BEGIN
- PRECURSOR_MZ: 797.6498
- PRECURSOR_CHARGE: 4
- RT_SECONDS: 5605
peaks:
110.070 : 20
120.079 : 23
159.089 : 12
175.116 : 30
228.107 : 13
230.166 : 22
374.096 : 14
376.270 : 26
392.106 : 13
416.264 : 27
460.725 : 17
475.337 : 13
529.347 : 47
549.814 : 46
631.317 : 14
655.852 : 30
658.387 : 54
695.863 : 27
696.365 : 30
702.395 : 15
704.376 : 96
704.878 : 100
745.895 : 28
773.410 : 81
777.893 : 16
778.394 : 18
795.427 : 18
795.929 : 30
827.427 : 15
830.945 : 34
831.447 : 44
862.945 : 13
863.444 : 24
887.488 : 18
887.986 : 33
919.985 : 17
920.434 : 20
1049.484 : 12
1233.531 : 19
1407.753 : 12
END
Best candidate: [+229.1629]-SVLEDM[+15.9949]EDSVLAVM[+15.9949]PPDIAAEAQALRR, 90%
Modifications: a TMT 6/10/11-plex tag on the N-terminus, oxidation on M6 and oxidation on M14
Elemental formula: C132[13C]4H228N35[15N]O47S2
Precursor error: -12.6 ppm
Backbone bonds with an ion: 12 of 26
From protein: E3 ubiquitin-protein ligase HUWE1 (Huwe1, Q7TMY8)
Location: 3072-3098
Taxon: Mus musculus
Precursor neutral mass: 3186.570 Da
Stretches of unproven order: S1-V2, M6-E7, D8-L11, P16-D17, I18-R26
Peaks accounted for: 175.116 is y1 | 549.814 is y10^2 | 655.852 is y12^2 | 1407.753 is y13 | 704.376 is y13^2 | 777.893 is y14^2 | 827.427 is y15^2 | 862.945 is y16^2 | 416.264 is b2 | 529.347 is b3 | 658.387 is b4 | 773.410 is b5 | 1049.484 is b7 | 695.863 is y13-NH3^2 | 745.895 is y14-CH4SO^2 | 795.427 is y15-CH4SO^2 | 830.945 is y16-CH4SO^2 | 1233.531 is b9-H2O | 374.096 is int(EDM[+15.9949]-H2O) | 392.106 is int(EDM[+15.9949]) | 230.166 is tag ion | 696.365 is y13-NH3^2 isotope | 704.878 is y13^2 isotope | 778.394 is y14^2 isotope | 795.929 is y15-CH4SO^2 isotope | 831.447 is y16-CH4SO^2 isotope | 863.444 is y16^2 isotope

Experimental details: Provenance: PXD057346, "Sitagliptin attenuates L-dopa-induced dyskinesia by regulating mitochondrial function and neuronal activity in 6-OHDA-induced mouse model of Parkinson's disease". This one is from Mus musculus. Digestion enzyme: trypsin. Spectra from Orbitrap Exploris 240, fragmentation method HCD.